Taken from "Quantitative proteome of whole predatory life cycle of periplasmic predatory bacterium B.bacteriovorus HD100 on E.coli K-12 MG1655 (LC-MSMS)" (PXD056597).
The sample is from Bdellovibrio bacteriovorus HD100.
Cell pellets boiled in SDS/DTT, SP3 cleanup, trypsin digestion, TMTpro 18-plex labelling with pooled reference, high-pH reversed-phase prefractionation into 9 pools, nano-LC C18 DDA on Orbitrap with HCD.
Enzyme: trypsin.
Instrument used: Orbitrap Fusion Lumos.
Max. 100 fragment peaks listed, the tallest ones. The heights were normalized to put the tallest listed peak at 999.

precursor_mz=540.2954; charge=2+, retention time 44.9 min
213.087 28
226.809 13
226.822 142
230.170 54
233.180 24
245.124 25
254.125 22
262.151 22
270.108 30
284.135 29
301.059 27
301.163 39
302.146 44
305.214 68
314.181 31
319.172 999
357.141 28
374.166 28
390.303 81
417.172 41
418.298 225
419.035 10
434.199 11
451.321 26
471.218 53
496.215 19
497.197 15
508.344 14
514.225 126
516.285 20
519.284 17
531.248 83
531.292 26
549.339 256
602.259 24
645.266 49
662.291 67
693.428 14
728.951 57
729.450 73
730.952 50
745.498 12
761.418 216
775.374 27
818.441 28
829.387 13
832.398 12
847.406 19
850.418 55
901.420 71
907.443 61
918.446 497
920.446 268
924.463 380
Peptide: [TMTpro]-IMPDGSR (very strong, 99%)
Modified residues: a TMTpro tag on the N-terminus | Chemical formula: C39[13C]7H79N11[15N]2O14S | Calculated monoisotopic mass: 1078.5766 Da | Error: -0.3 ppm | Matched intensity: 53% | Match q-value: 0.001 | From protein: Cation efflux system protein, AcrB/AcrD/AcrF family protein (Bd2226, Q6ML00) | Taxon: Bdellovibrio bacteriovorus | Neutral mass: 1078.576 Da
What each peak is:
213.087  internal PD
245.124  y(2)-NH3
262.151  y(2)
270.108  internal PDG
301.163  y(3)-H2O
302.146  y(3)-NH3
305.214  cleaved tag
319.172  y(3)
357.141  internal PDGS
390.303  a(1)
417.172  y(4)-NH3
418.298  b(1)
434.199  y(4)
514.225  y(5)-NH3
531.248  y(5)
531.292  p-H2O 2+
549.339  b(2)
645.266  y(6)-NH3
662.291  y(6)
761.418  b(4)
818.441  b(5)